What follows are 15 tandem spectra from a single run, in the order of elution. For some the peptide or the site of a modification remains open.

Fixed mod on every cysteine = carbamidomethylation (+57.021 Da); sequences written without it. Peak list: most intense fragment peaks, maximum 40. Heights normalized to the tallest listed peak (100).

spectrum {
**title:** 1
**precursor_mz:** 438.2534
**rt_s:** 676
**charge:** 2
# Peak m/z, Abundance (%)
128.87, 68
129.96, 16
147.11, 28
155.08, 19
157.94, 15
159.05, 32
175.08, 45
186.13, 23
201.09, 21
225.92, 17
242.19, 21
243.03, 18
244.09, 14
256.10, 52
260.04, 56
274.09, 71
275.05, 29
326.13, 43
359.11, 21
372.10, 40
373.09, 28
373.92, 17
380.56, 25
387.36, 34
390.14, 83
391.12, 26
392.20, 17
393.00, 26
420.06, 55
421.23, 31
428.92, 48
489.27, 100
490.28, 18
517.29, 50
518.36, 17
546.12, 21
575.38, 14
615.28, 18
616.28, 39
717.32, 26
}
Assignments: 147.11: y(1) | 159.05: b(2) | 256.10: b(3)-H2O | 274.09: b(3) | 359.11: y(6) 2+ or a(4) | 390.14: y(3) | 391.12: y(3) iso1 | 489.27: y(4) | 490.28: y(4) iso1 | 717.32: y(6)
Proposed peptides:
- ASDLVSRK [99%]

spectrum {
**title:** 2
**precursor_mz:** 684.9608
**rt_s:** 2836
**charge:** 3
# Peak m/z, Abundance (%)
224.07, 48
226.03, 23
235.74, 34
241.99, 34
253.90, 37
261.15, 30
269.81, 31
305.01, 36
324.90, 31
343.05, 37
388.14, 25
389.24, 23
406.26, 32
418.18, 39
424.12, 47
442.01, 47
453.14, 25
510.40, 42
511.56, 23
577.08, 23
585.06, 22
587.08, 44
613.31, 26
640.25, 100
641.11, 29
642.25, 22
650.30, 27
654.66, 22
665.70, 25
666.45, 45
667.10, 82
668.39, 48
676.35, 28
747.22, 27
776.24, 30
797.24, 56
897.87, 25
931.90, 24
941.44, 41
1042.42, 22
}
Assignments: 224.07: a(2) | 388.14: b(7) 2+ | 577.08: b(10) 2+ | 640.25: y(10) 2+ | 797.24: y(13) 2+
Proposed peptides:
- NHAHDSIGCCCSDKVHR [90%]

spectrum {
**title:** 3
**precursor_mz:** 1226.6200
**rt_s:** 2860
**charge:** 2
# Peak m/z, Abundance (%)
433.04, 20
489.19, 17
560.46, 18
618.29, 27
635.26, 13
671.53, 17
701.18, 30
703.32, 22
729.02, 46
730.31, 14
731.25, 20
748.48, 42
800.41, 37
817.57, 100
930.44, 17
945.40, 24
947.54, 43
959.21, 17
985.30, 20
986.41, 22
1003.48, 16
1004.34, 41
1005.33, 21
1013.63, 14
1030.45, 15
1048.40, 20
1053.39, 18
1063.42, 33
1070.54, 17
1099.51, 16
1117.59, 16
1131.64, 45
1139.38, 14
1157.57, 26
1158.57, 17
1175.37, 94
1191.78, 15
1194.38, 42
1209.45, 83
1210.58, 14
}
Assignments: nothing assigned
Proposed peptides: none found

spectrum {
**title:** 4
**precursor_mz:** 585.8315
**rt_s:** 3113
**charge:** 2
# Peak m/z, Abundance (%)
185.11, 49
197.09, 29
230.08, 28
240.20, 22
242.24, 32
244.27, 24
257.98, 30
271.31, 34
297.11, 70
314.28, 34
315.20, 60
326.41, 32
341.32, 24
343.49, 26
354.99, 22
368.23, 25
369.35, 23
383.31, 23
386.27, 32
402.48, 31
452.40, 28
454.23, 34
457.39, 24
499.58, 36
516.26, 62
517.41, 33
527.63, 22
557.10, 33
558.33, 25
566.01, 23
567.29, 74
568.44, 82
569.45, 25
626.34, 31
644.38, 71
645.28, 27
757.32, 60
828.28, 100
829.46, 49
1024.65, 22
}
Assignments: nothing assigned
Proposed peptides: not identified

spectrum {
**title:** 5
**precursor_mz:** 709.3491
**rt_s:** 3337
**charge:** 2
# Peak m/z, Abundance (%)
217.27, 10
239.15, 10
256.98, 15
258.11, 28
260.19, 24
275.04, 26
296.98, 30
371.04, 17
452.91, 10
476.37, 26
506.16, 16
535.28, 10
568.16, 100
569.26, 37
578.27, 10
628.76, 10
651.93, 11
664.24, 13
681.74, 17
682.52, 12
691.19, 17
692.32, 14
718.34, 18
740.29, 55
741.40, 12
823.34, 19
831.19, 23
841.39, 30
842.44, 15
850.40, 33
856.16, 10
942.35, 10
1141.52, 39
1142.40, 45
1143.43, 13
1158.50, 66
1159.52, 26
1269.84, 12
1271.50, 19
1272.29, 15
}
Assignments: nothing assigned
Proposed peptides: none found

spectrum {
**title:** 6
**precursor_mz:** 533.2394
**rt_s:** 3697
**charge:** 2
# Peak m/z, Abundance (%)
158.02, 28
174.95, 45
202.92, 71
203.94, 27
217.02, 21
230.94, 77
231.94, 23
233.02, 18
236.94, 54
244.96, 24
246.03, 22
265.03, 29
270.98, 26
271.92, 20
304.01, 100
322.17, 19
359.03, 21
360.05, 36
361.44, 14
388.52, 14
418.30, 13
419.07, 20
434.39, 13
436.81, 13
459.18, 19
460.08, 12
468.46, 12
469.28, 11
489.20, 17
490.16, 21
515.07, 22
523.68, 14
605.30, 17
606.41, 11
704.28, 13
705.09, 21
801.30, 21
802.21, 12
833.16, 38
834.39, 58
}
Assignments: nothing assigned
Proposed peptides: unidentified

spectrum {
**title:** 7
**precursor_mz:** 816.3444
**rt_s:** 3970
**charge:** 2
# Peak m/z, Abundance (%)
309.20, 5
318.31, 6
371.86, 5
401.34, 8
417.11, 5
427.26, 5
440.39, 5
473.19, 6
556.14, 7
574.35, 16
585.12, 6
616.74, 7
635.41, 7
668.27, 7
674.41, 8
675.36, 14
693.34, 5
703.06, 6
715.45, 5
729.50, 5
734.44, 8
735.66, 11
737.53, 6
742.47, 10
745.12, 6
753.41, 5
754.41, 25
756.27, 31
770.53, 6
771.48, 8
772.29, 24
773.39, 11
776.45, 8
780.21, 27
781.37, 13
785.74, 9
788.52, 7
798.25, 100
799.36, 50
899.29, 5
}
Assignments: nothing assigned
Proposed peptides: not identified

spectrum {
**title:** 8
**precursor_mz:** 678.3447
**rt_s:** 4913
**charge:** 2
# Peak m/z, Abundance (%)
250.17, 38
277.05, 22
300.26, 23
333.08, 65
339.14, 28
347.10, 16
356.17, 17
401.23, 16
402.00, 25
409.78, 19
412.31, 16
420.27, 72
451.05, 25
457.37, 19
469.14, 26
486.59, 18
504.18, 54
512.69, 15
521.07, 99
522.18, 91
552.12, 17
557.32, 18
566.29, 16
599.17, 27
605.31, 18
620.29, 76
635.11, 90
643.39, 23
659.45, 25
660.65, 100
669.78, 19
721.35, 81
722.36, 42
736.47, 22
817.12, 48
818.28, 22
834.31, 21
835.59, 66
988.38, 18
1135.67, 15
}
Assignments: nothing assigned
Proposed peptides: unidentified

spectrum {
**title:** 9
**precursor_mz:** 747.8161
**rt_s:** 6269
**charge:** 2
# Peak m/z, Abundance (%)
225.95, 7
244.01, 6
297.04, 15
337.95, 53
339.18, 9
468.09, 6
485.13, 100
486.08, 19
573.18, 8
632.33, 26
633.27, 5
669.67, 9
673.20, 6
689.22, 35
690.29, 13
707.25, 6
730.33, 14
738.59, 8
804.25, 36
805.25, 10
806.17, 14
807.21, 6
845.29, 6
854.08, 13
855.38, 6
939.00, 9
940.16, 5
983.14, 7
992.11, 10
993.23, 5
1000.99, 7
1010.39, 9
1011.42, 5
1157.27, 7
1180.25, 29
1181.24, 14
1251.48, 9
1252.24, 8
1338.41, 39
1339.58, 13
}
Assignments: nothing assigned
Proposed peptides: no confident match

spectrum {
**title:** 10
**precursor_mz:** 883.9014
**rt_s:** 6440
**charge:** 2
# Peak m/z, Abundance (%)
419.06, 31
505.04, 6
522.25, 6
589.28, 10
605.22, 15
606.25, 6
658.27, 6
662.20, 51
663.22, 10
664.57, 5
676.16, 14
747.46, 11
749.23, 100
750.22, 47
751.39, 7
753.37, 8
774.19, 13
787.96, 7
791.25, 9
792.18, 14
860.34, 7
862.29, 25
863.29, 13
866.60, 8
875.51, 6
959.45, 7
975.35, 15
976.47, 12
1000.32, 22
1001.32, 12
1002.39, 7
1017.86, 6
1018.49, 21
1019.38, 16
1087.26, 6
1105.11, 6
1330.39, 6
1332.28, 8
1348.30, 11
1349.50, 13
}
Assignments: 505.04: y(4) | 589.28: b(5)-NH3 | 749.23: y(6) | 750.22: y(6) iso1 | 862.29: y(7) | 863.29: y(7) iso1 | 1000.32: b(9)-H2O | 1001.32: b(9)-H2O iso1 | 1018.49: b(9) | 1019.38: b(9) iso1
Proposed peptides:
- NVNMM[+15.9949]EVAIDEACVR [65%]
- NVNM[+15.9949]MEVAIDEACVR [20%]
These differ only in where the modification sits.

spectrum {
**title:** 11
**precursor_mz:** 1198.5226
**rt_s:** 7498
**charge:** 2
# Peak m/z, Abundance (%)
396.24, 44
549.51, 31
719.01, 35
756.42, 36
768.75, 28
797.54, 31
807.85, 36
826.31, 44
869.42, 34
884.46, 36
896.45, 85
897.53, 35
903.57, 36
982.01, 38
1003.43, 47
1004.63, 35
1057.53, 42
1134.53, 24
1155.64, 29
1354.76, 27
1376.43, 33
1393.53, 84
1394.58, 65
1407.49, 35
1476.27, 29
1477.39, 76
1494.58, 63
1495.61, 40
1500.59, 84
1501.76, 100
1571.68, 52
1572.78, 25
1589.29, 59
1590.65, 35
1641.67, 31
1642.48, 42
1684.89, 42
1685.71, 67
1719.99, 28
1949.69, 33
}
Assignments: 884.46: b(7)-H2O | 1003.43: y(9) | 1393.53: b(11) | 1394.58: b(11) iso1 | 1407.49: y(12) | 1494.58: y(13) | 1495.61: y(13) iso1 | 1571.68: b(13)-H2O | 1572.78: b(13)-H2O iso1 | 1641.67: y(14)
Proposed peptides:
- [-17.0265]-QKLDTWFSEM[+15.9949]QPVEETQDGE [90%]

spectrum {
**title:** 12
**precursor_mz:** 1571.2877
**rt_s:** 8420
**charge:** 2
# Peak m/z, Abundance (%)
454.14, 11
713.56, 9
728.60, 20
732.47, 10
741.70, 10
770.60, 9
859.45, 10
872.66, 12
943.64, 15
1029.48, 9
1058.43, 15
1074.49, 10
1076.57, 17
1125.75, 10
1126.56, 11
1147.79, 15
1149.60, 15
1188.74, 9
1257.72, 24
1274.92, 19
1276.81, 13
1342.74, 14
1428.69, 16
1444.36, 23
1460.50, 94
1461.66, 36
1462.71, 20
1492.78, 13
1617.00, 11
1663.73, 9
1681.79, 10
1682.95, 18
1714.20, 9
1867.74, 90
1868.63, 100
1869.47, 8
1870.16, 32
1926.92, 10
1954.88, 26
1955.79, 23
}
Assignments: 713.56: b(7)-H2O | 728.60: y(6) | 859.45: y(7) | 943.64: b(9) | 1074.49: b(10) | 1076.57: y(9) | 1147.79: y(10) | 1257.72: b(12)-NH3 | 1274.92: b(12) | 1276.81: y(11) | 1428.69: b(14) or y(27) 2+ | 1460.50: y(13) | 1461.66: y(13) iso1 | 1617.00: y(15) | 1681.79: b(17) | 1714.20: y(16) | 1867.74: y(18) | 1868.63: y(18) iso1 | 1954.88: y(19) | 1955.79: y(19) iso1
Proposed peptides:
- LATM[+15.9949]SNPVLMLSPGPGVPSEAGCMPELLTR [65%]
- LATMSNPVLM[+15.9949]LSPGPGVPSEAGCMPELLTR [25%]
These differ only in where the modification sits.

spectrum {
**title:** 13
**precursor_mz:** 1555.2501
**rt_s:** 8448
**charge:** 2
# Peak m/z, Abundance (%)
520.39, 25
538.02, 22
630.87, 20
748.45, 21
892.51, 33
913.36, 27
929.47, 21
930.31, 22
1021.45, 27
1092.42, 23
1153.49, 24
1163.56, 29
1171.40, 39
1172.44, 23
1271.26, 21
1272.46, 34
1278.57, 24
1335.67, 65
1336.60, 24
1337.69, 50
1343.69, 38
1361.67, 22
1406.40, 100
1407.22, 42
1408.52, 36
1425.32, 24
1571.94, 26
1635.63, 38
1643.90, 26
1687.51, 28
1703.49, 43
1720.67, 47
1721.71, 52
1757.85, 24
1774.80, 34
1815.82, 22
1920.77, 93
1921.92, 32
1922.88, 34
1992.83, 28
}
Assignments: 892.51: y(8) | 929.47: b(9)-H2O | 930.31: b(9)-NH3 | 1021.45: y(9) | 1092.42: y(10) | 1163.56: y(11) | 1171.40: b(12)-H2O | 1278.57: y(12) | 1335.67: y(13) | 1336.60: y(13) iso1 | 1361.67: a(14) | 1406.40: y(14) | 1407.22: y(14) iso1 | 1720.67: y(17) | 1721.71: y(17) iso1 | 1757.85: b(18)-NH3 | 1774.80: b(18) | 1815.82: y(18)-H2O | 1920.77: y(19) | 1921.92: y(19) iso1
Proposed peptides:
- TQFMGPEGVGNASLSNIAGDAAEGM[+15.9949]LVTMPK [45%]
- TQFMGPEGVGNASLSNIAGDAAEGMLVTM[+15.9949]PK [45%]
These differ only in where the modification sits.

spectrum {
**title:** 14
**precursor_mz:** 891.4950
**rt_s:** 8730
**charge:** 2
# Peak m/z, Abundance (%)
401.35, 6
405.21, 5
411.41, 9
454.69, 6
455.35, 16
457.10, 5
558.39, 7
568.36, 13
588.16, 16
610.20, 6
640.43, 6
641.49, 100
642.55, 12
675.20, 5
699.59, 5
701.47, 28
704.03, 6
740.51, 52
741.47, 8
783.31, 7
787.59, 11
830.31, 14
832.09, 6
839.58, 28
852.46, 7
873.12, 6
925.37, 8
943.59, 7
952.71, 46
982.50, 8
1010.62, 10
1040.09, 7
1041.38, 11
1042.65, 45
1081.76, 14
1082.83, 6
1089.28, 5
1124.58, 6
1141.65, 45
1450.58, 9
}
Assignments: 455.35: b(4)-H2O | 588.16: b(5) | 641.49: y(6) | 642.55: y(6) iso1 | 701.47: b(6) | 704.03: y(13) 2+ | 740.51: y(7) | 741.47: y(7) iso1 | 830.31: b(7) | 839.58: y(8) | 925.37: b(8)-H2O | 943.59: b(8) | 952.71: y(9) | 1042.65: b(9) | 1081.76: y(10) | 1082.83: y(10) iso1 | 1124.58: b(10)-NH3 | 1141.65: b(10)
Proposed peptides:
- [-17.0265]-QTYPDLEIVVPLVNAK [99%]

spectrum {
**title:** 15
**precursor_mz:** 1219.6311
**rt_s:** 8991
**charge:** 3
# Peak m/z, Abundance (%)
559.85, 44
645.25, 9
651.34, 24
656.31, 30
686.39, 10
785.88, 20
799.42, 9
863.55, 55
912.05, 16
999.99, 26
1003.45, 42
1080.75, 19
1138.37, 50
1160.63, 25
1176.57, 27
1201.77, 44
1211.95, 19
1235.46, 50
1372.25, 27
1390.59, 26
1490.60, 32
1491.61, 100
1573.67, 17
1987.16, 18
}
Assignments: nothing assigned
Proposed peptides: unidentified

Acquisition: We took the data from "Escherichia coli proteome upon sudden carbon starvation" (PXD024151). The sample comes from Escherichia coli. Conditions of this sample: material: cells. The digest was prepared with trypsin. Run on LTQ Orbitrap Elite, fragmented with CID. MS2 resolution: low (0.5 m/z tolerance).